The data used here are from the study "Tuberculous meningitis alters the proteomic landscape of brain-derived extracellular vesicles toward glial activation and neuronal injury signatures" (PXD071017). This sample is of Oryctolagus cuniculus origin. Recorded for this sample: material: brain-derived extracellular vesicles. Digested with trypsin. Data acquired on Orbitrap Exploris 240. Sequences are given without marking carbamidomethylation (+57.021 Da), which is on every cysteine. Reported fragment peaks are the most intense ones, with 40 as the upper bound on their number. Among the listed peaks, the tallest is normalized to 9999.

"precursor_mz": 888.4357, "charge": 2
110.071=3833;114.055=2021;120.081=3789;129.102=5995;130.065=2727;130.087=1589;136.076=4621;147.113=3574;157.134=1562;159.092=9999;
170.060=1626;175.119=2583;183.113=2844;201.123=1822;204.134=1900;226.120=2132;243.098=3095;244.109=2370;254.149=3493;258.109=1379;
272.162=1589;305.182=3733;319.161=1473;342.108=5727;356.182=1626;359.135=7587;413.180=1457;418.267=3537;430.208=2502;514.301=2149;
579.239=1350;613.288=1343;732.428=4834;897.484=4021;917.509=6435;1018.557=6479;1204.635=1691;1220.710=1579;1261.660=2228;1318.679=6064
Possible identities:
  WGDVGGWTGQGGSILGTK | 0.99
Mods: none
Theoretical neutral mass: 1774.8638 Da
Precursor mass error: -3.9 ppm
Explained intensity: 58%
Bonds covered: 11 of 17
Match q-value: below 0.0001
Observed mass: 1774.857 Da
Order taken from the database: W1-G2, G9-Q10, G11-I14, G16-T17
Ions assigned: 147.11 [y1], 305.18 [y3], 418.27 [y4], 732.43 [y8], 917.51 [y10], 1018.56 [y11], 1204.64 [y12], 1261.66 [y13], 1318.68 [y14], 244.11 [b2], 359.14 [b3], 129.10 [y1-18], 130.09 [y1-17], 183.11 [int(SI-18)], 201.12 [int(SI)], 254.15 [int(LGT-18)], 272.16 [int(LGT)], 159.09 [immonium W]